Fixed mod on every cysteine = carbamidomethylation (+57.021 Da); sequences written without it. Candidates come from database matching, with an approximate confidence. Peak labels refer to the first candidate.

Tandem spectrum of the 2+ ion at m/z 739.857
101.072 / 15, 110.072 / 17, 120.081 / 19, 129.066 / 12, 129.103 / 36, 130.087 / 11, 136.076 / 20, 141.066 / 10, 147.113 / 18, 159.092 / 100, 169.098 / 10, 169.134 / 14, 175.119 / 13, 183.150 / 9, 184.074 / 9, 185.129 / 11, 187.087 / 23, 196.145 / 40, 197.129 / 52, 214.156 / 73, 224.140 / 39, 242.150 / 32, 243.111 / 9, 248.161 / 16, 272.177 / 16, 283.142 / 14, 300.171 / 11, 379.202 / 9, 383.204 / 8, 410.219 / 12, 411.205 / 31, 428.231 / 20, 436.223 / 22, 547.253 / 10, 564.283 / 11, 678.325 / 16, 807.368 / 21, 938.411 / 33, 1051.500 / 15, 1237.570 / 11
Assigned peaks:
147.11 y1
248.16 y2
379.20 y3
436.22 y4
564.28 y5
678.33 y6
807.37 y7
938.41 y8
1051.50 y9
1237.57 y10
242.15 b2
428.23 b3
129.10 y1-H2O
130.09 y1-NH3
547.25 y5-NH3
224.14 b2-H2O
410.22 b3-H2O
411.21 b3-NH3
101.07 a1
214.16 a2
243.11 int NQ
272.18 int LW-CO
300.17 int LW
159.09 imm(W)
Best candidate: QLWLMENQGMTK (confidence 0.99)
Elemental formula: C64H103N17O19S2 | Calculated mass: 1477.7058 Da | Share of listed intensity explained: 68% | Cleavages seen: 10 of 11 | Precursor neutral mass: 1477.699 Da

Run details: Sampled organism(s): Neurospora crassa. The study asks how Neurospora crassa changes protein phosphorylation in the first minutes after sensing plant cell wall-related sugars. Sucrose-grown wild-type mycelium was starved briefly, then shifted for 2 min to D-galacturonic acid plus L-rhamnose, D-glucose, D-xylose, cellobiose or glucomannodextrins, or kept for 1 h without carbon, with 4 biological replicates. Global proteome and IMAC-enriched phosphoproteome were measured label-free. Recorded for this sample: strain: FGSC 2489; genotype: wild type; medium: Vogel's salts, pre-grown on 2% sucrose; treatment: D-xylose; dose: 2 mM; time: 2 minute. Protease used: trypsin. Which instrument? Q Exactive.